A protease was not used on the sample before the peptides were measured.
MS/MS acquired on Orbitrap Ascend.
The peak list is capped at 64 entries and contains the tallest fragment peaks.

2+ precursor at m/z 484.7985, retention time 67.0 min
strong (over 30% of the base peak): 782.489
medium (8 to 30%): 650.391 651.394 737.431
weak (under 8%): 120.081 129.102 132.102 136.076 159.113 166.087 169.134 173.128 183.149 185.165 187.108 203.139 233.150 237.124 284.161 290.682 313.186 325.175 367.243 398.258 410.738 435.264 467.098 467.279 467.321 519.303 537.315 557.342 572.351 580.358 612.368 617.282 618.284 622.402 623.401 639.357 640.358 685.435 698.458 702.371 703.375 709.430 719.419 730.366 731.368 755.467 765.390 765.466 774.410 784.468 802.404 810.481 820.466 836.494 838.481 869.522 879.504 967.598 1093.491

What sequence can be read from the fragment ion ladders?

The neutral mass calculated from the precursor m/z 484.7985 and charge 2+ is 967.582 Da.

y series, C-terminal end first, starting from the mass of water plus a proton (19.018):
y1 132.102: +113.084 = L/I
y2 203.139: +71.037 = A
y(n) 572.351: +369.212 = a gap, not read here
y(n) 685.435: +113.084 = L/I
y(n) 782.489: +97.054 = P
y(n) 869.522: +87.033 = S
Between the last y ion and the whole peptide (MH+): 99.07 = V

b series (read from the N-terminus; start 1.007, a proton):
b2 187.108: +186.101 = a gap that may be S + V (this step gives no order)
b3 284.161: +97.053 = P

Partial sequence: VSPL{369.212}AL. L = Leu or Ile.

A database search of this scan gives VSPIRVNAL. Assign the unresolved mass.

369.212 Da is RVN, whose residues add up to 369.212.
Total: 967.581 Da calculated, 967.582 Da from the precursor.

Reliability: very likely, 90%
Could also be: VSPPAKRTL [long shot, 5%]
Marked peaks (top candidate): y(7) 782.49, internal PIRVNA 651.39, a(2) 159.11, y(8) 869.52, y(6) 685.44, y(5) 572.35, y(1) 132.10, b(2) 187.11, y(7)-NH3 765.47, internal PIRVN 580.36, b(3) 284.16, y(2) 203.14, b(8)-NH3 820.47, b(8)-NH3^2+ 410.74, y(8)^2+ 435.26, internal PIR 367.24